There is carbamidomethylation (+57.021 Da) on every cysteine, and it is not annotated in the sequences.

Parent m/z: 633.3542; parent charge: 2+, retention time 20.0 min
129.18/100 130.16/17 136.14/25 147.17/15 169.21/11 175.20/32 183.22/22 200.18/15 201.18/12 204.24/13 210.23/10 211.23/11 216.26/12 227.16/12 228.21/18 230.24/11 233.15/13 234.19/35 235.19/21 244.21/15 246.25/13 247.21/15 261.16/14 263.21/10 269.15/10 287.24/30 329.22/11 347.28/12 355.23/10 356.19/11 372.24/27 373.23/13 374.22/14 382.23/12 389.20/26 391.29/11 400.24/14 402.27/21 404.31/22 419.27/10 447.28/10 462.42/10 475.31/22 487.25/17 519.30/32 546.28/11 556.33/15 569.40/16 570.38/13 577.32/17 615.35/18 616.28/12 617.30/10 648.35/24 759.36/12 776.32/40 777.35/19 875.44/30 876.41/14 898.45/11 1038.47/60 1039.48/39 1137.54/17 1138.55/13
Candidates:
1. KVYVQAGTPFR, 99%
Modifications: none; Elemental formula: C59H92N16O15; Matched intensity: 39%; Backbone bonds with an ion: 8 of 10; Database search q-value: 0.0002; Organism: Escherichia coli; Observed mass: 1264.694 Da; Order not shown by the fragments: G7-T8, P9-F10
Matched peaks:
136.14 → Imm-Y
175.20 → y1
200.18 → a2
210.23 → b2-H2O
211.23 → b2-NH3
228.21 → b2
374.22 → b3-NH3
391.29 → b3
402.27 → y3-NH3
419.27 → y3
462.42 → a4
569.40 → y10(2+)
577.32 → y5
648.35 → y6
759.36 → y7-NH3
776.32 → y7
777.35 → y7+i
875.44 → y8
876.41 → y8+i
1038.47 → y9
1039.48 → y9+i
1137.54 → y10
1138.55 → y10+i

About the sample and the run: Origin (species): Escherichia coli. Clinical Escherichia coli and Klebsiella pneumoniae isolates were profiled by whole genome sequencing, broth microdilution susceptibility testing and shotgun proteomics to see which antimicrobial resistance proteins can be detected by LC-MS/MS and explain resistance to beta-lactams, aminoglycosides and fluoroquinolones. Protein abundances, including porins, were compared between resistant and susceptible isolates. Recorded for this sample: material: cell pellet; medium: Mueller-Hinton II broth; time: overnight culture. Protein digestion was performed with trypsin. Mass spectrometer Orbitrap Fusion Lumos, fragmentation HCD. The fragment scans are low resolution (about ±0.5 m/z).